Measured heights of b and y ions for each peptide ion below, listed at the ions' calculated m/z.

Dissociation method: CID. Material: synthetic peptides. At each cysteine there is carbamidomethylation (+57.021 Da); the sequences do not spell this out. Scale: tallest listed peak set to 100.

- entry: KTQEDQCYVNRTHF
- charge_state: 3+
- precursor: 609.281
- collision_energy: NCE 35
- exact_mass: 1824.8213
         m/e    Rel. Int.          ion
     230.150         2.06           b2
     303.145         6.19           y2
     337.672         2.06         y5²⁺
     358.208         1.03           b3
     365.672         5.15         b6²⁺
     387.206         4.12         y6²⁺
     404.193         3.09           y3
     445.687         4.12         b7²⁺
     468.738         5.15         y7²⁺
     487.251         3.09           b4
     527.219        12.37         b8²⁺
     548.753        35.06         y8²⁺
     560.294        54.64           y4
     576.753         1.03         b9²⁺
     602.278         5.15           b5
     612.783         3.09         y9²⁺
     670.296         8.25        y10²⁺
     674.337        31.96           y5
     711.825         6.19        b11²⁺
     730.337         9.28           b6
     734.817        17.53        y11²⁺
     762.349        21.66        b12²⁺
     773.405        24.74           y6
     798.847        58.74        y12²⁺
     830.878        59.81        b13²⁺
     849.370       100.00        y13²⁺
     890.367        10.31           b7
     936.469        10.31           y7
    1053.431         6.19           b8
    1096.499         2.06           y8
    1224.558         2.06           y9
END

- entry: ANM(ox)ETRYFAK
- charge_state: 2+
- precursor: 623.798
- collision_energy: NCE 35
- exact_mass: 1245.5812
         m/e    Rel. Int.          ion
     186.087         4.23           b2
     218.150        28.17           y2
     333.123         7.04           b3
     360.161         2.82         b6²⁺
     365.218        18.31           y3
     393.219         2.82         y6²⁺
     441.692         4.23         b7²⁺
     457.740         2.82         y7²⁺
     462.165         7.04           b4
     515.227        16.91         b8²⁺
     528.282        26.76           y4
     531.258        56.35         y8²⁺
     550.745        18.31         b9²⁺
     563.213         8.45           b5
     588.279        47.88         y9²⁺
     684.383        14.09           y5
     719.314        19.71           b6
     785.430        42.26           y6
     882.377        22.53           b7
     914.473        26.76           y7
    1029.446        74.66           b8
    1061.508         8.45           y8
    1100.483       100.00           b9
END

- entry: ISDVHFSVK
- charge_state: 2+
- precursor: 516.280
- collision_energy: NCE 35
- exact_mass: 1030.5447
         m/e    Rel. Int.          ion
     147.113         2.00           y1
     201.123        10.00           b2
     240.644         3.00         y4²⁺
     246.181         2.00           y2
     276.642         2.00         b5²⁺
     309.174         5.00         y5²⁺
     316.150        13.00           b3
     333.213         9.00           y3
     358.708        16.00         y6²⁺
     393.693         3.00         b7²⁺
     415.219         6.00           b4
     416.222        33.01         y7²⁺
     443.227         6.00         b8²⁺
     459.738       100.00         y8²⁺
     480.282        28.00           y4
     552.278        12.00           b5
     617.341        40.99           y5
     699.346         8.00           b6
     716.409        20.00           y6
     786.378         3.00           b7
     831.436        40.99           y7
     885.446        10.00           b8
     918.468        33.01           y8
END

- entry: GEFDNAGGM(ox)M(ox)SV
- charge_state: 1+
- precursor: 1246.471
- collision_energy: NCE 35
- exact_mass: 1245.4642
         m/e    Rel. Int.          ion
     352.154         4.00           y3
     449.167         3.00           b4
     499.189        24.00           y4
     556.211        28.00           y5
     563.210         1.00           b5
     613.232        93.99           y6
     634.247        10.00           b6
     684.269        87.01           y7
     691.268         6.00           b7
     748.290         8.00           b8
     798.312        66.99           y8
     895.325        48.00           b9
     913.339        34.01           y9
    1042.360        64.01          b10
    1060.407       100.00          y10
    1129.392        79.98          b11
END

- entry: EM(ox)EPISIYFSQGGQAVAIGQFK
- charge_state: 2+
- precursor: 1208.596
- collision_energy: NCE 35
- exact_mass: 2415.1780
         m/e    Rel. Int.          ion
     422.240         3.57           y3
     479.261        51.81           y4
     503.181         3.57           b4
     592.345        16.08           y5
     602.328         3.57        y12²⁺
     616.265         7.14           b5
     645.844         3.57        y13²⁺
     663.382        67.87           y6
     703.297         5.36           b6
     762.451        21.42           y7
     816.381        21.42           b7
     833.488        25.00           y8
     857.452         3.57        y16²⁺
     900.968         3.57        y17²⁺
     957.510        12.50        y18²⁺
     961.547        25.00           y9
     979.444        26.78           b8
    1006.036        32.15        y19²⁺
    1018.568        19.64          y10
    1070.557        12.50        y20²⁺
    1075.589        64.31          y11
    1126.513        25.00           b9
    1144.075        30.35        y21²⁺
    1213.545         1.79          b10
    1290.680        66.06          y13
    1341.603        12.50          b11
    1398.625         5.36          b12
    1437.749        60.69          y14
    1455.646         5.36          b13
    1583.705        10.71          b14
    1600.812       100.00          y15
    1654.742         7.14          b15
    1713.896        10.71          y16
    1753.810        21.42          b16
    1800.928        30.35          y17
    1824.847         8.93          b17
    1937.931        17.86          b18
    1994.953         3.57          b19
END

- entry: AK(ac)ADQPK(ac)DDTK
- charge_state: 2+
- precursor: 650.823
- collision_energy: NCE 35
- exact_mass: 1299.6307
         m/e    Rel. Int.          ion
     242.150        11.00           b2
     248.160        35.01           y2
     313.187        18.01           b3
     324.664         4.00         y5²⁺
     327.166         5.00         b6²⁺
     363.187        22.00           y3
     373.190         5.00         y6²⁺
     412.219         4.00         b7²⁺
     428.214        46.00           b4
     437.219         3.00         y7²⁺
     469.733         3.00         b8²⁺
     478.214        17.00           y4
     494.733         6.00         y8²⁺
     527.246        13.00         b9²⁺
     530.251         9.00         y9²⁺
     556.273        39.99           b5
     577.770        15.00        b10²⁺
     615.304        27.00        y10²⁺
     745.373       100.00           y6
     823.431        13.00           b7
     873.431        31.01           y7
     938.458        35.01           b8
     988.458        54.00           y8
    1053.485        68.02           b9
    1059.495        66.99           y9
    1154.532        18.99          b10
END

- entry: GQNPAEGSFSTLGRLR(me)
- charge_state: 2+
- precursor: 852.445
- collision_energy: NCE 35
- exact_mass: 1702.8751
         m/e    Rel. Int.          ion
     300.130         4.00           b3
     302.219         7.00           y2
     397.183         1.00           b4
     458.320         2.00           y3
     468.220         3.00           b5
     482.290         5.00         y8²⁺
     515.341         8.00           y4
     525.806         5.00         y9²⁺
     554.317       100.00        y10²⁺
     597.263        10.00           b6
     618.838         4.00        y11²⁺
     628.425        10.00           y5
     654.284         4.00           b7
     702.883        85.01        y13²⁺
     729.473         6.00           y6
     741.316        10.00           b8
     758.381        17.00        b15²⁺
     759.905        32.01        y14²⁺
     816.505        18.99           y7
     823.934        21.00        y15²⁺
     888.385         4.00           b9
     963.573         4.00           y8
    1050.605         3.00           y9
    1076.464         9.00          b11
    1107.627        24.00          y10
    1189.548         5.00          b12
    1236.670         3.00          y11
    1246.570         2.00          b13
    1307.707         2.00          y12
    1402.671        12.00          b14
    1404.759         4.00          y13
    1515.755        28.00          b15
    1518.802         1.00          y14
END

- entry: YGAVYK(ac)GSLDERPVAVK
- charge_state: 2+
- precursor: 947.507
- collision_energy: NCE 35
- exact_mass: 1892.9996
         m/e    Rel. Int.          ion
     292.129         7.00           b3
     317.218         5.00           y3
     391.198        10.00           b4
     434.714         2.00         b8²⁺
     513.340        12.00           y5
     554.261         6.00           b5
     585.828         1.00        y11²⁺
     613.290         1.00        b11²⁺
     669.441        21.00           y6
     670.880        28.00        y12²⁺
     691.341         3.00        b12²⁺
     724.366        21.00           b6
     739.867         2.00        b13²⁺
     752.412        35.01        y13²⁺
     781.388         9.00           b7
     789.402         5.00        b14²⁺
     798.483       100.00           y7
     801.946        11.00        y14²⁺
     824.920        20.00        b15²⁺
     837.465        12.00        y15²⁺
     865.975        10.00        y16²⁺
     868.420         4.00           b8
     874.454        15.00        b16²⁺
     913.510        21.00           y8
     981.504         4.00           b9
    1026.594        10.00           y9
    1096.531        48.00          b10
    1113.626        14.00          y10
    1170.648        79.98          y11
    1225.573         6.00          b11
    1340.753        29.00          y12
    1381.675        17.00          b12
    1503.817        18.99          y13
    1577.796         8.00          b14
    1648.833         6.00          b15
    1747.901         4.00          b16
END

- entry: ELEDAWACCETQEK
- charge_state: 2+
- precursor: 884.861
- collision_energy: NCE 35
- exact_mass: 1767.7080
         m/e    Rel. Int.          ion
     276.155         4.00           y2
     372.177         3.00           b3
     404.214         3.00           y3
     487.203         3.00           b4
     505.262        10.00           y4
     513.205         2.00         y8²⁺
     558.241        12.00           b5
     606.245         5.00         y9²⁺
     634.304         6.00           y5
     641.763         3.00        y10²⁺
     699.277         5.00        y11²⁺
     744.320        21.00           b6
     763.798         9.00        y12²⁺
     794.335        18.99           y6
     815.357        18.01           b7
     820.340        14.00        y13²⁺
     954.366        54.98           y7
     975.388         5.00           b8
    1025.403       100.00           y8
    1135.418         2.00           b9
    1211.482        48.00           y9
    1264.461         8.00          b10
    1282.519        10.00          y10
    1365.509         5.00          b11
    1397.546        11.00          y11
    1493.567         8.00          b12
    1526.589         1.00          y12
    1622.610         6.00          b13
END

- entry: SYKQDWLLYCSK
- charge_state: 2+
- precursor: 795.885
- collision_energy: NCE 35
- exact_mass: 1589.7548
         m/e    Rel. Int.          ion
     234.145         3.00           y2
     379.198         4.00           b3
     394.175        23.00           y3
     507.256        17.00           b4
     557.239        56.98           y4
     622.283        36.01           b5
     670.323       100.00           y5
     722.832         2.00        b11²⁺
     752.369         9.00        y11²⁺
     783.407        35.01           y6
     808.362         7.00           b6
     921.446        16.00           b7
     969.486        56.98           y7
    1034.531        28.00           b8
    1084.513        56.01           y8
    1197.594        18.99           b9
    1212.572        64.99           y9
    1340.667         9.00          y10
    1357.625         9.00          b10
    1444.657         3.00          b11
END

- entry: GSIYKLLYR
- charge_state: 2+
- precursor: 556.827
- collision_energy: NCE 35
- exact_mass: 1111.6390
         m/e    Rel. Int.          ion
     175.119         5.00           y1
     258.145        11.00           b3
     275.155         2.00         b5²⁺
     338.182        25.00           y2
     346.726         6.00         y5²⁺
     421.208         9.00           b4
     428.258        36.01         y6²⁺
     451.266        45.00           y3
     484.800        35.01         y7²⁺
     528.316         8.00         y8²⁺
     564.350       100.00           y4
     662.387        18.01           b6
     692.445        85.01           y5
     775.471        13.00           b7
     855.509        68.02           y6
     938.535         8.00           b8
     968.593         4.00           y7
END

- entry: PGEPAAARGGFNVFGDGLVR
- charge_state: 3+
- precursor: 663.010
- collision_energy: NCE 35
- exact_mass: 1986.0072
         m/e    Rel. Int.          ion
     284.124        10.00           b3
     444.293         6.00           y4
     452.214         1.00           b5
     488.764         1.00         y9²⁺
     506.254         5.00        b11²⁺
     523.251         1.00           b6
     559.320         3.00           y5
     562.298         1.00        y10²⁺
     563.275         7.00        b12²⁺
     590.809         2.00        y11²⁺
     612.810        11.00        b13²⁺
     616.341         9.00           y6
     619.320         3.00        y12²⁺
     686.344         4.00        b14²⁺
     697.370         2.00        y13²⁺
     714.855         1.00        b15²⁺
     732.889         4.00        y14²⁺
     750.389         1.00           b8
     763.410        13.00           y7
     768.408         6.00        y15²⁺
     772.368         6.00        b16²⁺
     803.926         8.00        y16²⁺
     852.452       100.00        y17²⁺
     857.421         1.00        b18²⁺
     862.478         2.00           y8
     864.432         2.00          b10
     906.955         2.00        b19²⁺
     916.974        12.00        y18²⁺
     945.484        17.00        y19²⁺
END

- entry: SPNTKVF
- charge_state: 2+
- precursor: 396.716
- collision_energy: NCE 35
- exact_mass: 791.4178
         m/e    Rel. Int.          ion
     166.086        43.99           y1
     185.092        27.00           b2
     264.642         1.00         b5²⁺
     265.155        10.00           y2
     299.135         2.00           b3
     304.674        13.00         y5²⁺
     314.177         5.00         b6²⁺
     353.200       100.00         y6²⁺
     494.297        18.01           y4
     528.278        20.00           b5
     608.340        54.98           y5
     627.346        66.99           b6
     705.393         2.00           y6
END